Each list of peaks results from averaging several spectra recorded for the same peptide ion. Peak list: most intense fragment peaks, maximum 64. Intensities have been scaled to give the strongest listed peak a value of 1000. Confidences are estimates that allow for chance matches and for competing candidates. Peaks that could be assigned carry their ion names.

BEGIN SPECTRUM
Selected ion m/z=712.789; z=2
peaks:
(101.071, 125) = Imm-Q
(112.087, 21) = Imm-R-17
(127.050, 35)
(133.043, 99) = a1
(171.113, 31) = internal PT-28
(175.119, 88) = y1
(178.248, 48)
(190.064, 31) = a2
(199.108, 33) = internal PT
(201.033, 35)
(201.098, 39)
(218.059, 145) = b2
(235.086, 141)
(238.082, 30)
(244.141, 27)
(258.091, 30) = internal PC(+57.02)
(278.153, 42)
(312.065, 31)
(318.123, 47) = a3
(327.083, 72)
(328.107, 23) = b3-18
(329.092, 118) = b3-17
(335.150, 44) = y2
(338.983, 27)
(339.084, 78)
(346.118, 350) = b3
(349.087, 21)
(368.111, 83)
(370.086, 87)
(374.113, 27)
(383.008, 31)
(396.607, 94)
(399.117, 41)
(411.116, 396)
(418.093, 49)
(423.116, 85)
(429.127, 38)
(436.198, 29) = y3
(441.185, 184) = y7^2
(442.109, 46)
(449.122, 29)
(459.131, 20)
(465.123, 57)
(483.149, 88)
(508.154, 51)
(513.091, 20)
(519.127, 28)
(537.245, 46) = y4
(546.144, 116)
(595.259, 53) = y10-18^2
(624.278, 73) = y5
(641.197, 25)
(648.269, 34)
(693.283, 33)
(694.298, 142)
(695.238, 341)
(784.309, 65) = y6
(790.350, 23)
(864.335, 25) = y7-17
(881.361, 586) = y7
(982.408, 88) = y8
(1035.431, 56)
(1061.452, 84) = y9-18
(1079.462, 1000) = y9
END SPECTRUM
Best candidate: C(+57.02)GQPTPC(+57.02)STTC(+57.02)R, probability 0.99
Modifications: carbamidomethylation on C1, carbamidomethylation on C7 and carbamidomethylation on C11
Molecular formula: C53H89N19O21S3
Calculated mass: 1423.5643 Da
Bond coverage: 10 of 11
Residues the ladder does not order: C1-G2

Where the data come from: Derived from Homo sapiens. Acquired with HCD fragmentation.